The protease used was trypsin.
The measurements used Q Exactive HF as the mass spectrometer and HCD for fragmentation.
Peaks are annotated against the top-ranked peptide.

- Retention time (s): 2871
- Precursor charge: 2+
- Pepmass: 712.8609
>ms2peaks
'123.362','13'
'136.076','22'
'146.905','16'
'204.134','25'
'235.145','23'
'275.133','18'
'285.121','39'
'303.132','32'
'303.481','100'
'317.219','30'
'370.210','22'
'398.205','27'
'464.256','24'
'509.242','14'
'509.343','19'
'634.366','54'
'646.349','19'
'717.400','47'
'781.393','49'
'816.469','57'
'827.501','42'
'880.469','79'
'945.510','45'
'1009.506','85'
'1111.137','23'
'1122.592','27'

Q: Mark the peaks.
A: {"204.134": "y2 +GK", "317.219": "y3 +L", "464.256": "y4 +M[+15.9949]", "634.366": "y6 +GL", "781.393": "y7 +M[+15.9949]", "880.469": "y8 +V", "1009.506": "y9 +E", "1122.592": "y10 +L", "303.132": "b4", "717.400": "y7-CH4SO", "816.469": "y8-CH4SO", "945.510": "y9-CH4SO", "285.121": "b4-H2O", "398.205": "b5-H2O", "275.133": "a4"}

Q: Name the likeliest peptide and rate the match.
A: SGGTLEVM[+15.9949]GLM[+15.9949]LGK
Est. probability: 0.99
Alternatives: none

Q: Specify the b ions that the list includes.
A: b4.